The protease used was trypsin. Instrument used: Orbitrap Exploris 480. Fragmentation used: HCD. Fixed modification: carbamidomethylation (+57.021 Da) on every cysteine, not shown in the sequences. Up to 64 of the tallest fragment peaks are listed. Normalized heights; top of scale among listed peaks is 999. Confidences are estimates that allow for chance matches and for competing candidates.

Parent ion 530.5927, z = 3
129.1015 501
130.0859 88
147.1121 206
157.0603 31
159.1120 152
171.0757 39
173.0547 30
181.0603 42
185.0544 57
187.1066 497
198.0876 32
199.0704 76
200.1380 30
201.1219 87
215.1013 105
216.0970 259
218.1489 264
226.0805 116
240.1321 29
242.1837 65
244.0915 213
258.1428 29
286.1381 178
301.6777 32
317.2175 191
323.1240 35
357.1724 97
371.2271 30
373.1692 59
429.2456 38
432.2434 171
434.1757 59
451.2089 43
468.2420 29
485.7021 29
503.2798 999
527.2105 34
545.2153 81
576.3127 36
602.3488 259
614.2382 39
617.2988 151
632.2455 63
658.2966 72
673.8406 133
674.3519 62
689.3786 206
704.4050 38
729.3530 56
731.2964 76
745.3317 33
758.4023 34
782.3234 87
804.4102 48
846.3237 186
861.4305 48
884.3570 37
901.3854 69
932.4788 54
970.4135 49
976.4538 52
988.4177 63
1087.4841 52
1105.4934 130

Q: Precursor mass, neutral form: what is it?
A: It comes to 1588.756 Da, via (m/z − 1.00728) × 3.

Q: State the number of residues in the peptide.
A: The peptide has 15 residues.

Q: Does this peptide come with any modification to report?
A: No, nothing to report.

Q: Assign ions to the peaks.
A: {"129.1015": "y1-H2O", "130.0859": "y1-NH3", "147.1121": "y1", "159.1120": "y3^2+", "173.0547": "internal-DG", "187.1066": "internal-SV", "200.1380": "y2-H2O", "201.1219": "y2-NH3", "215.1013": "internal-DV", "216.0970": "a2", "218.1489": "y2", "226.0805": "b2-H2O", "240.1321": "internal-KE-H2O", "242.1837": "internal-LK", "244.0915": "b2", "258.1428": "internal-KE", "286.1381": "internal-VAD", "301.6777": "y6^2+", "317.2175": "y3", "357.1724": "b3", "371.2271": "internal-ELK", "373.1692": "internal-KED", "432.2434": "y4", "468.2420": "b4-NH3", "485.7021": "b9-H2O^2+", "503.2798": "y5", "602.3488": "y6", "617.2988": "y12^2+", "673.8406": "y13^2+", "689.3786": "y7", "804.4102": "y8", "861.4305": "y9", "884.3570": "b8-NH3", "901.3854": "b8", "970.4135": "b9-H2O", "976.4538": "y10", "988.4177": "b9", "1087.4841": "b10", "1105.4934": "y11"}

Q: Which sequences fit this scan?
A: NELKEDGDSVADVAK (0.99)